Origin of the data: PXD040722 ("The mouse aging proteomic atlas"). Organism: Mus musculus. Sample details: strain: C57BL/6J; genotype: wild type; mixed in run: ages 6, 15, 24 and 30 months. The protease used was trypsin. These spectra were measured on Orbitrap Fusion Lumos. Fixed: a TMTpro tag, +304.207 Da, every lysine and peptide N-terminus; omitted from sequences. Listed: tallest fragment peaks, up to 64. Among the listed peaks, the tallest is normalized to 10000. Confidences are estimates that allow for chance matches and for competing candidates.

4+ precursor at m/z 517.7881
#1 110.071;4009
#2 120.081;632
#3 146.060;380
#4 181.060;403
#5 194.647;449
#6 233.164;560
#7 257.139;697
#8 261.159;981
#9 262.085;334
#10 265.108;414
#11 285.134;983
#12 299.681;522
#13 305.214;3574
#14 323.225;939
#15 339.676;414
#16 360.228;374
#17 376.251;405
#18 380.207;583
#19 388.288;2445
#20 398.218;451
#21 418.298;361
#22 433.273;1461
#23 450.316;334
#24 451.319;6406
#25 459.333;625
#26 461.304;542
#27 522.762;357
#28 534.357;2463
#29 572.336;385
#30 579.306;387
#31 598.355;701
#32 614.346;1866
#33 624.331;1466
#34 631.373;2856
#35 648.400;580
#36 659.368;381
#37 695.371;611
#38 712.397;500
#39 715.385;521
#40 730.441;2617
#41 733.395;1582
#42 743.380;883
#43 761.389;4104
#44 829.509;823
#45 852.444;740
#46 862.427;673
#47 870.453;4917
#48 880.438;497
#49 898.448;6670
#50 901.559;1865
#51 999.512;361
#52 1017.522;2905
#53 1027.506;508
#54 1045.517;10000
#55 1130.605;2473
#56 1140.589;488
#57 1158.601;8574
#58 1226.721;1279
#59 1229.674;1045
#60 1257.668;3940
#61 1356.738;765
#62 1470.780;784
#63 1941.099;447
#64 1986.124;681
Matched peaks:
y1 +K 451.319
y2 +M[Oxidation] 598.355
y2^2 299.681
y3 +N 712.397
b2 +EW[Trp->Kynurenin] 624.331
b3 +H 761.389
b4 +H 898.448
b5 +F 1045.517
b6 +L 1158.601
b7 +V 1257.668
b8 +V 1356.738
b9 +N 1470.780
y2-CH4SO 534.357
y3-CH4SO 648.400
y3-NH3 695.371
b3-H2O 743.380
b4-H2O 880.438
b5-H2O 1027.506
b6-H2O 1140.589
a3 733.395
a4 870.453
a5 1017.522
a6 1130.605
a7 1229.674
internal FL-CO 233.164
internal HF-CO 257.139
internal FL 261.159
internal NM[Oxidation] 262.085
internal HF 285.134
internal FLV 360.228
internal HFL 398.218
H immonium 110.071
F immonium 120.081
whole tag 305.214
ID: EW[Trp->Kynurenin]HHFLVVNM[Oxidation]K (prob. 90%)
Modified residues: oxidation to kynurenine on W2 and oxidation on M10; Formula: C83[13C]14H148N20[15N]4O23S; Calculated monoisotopic mass: 2067.1221 Da; Mass error: +0.6 ppm; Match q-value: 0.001; Order taken from the database: E1-W2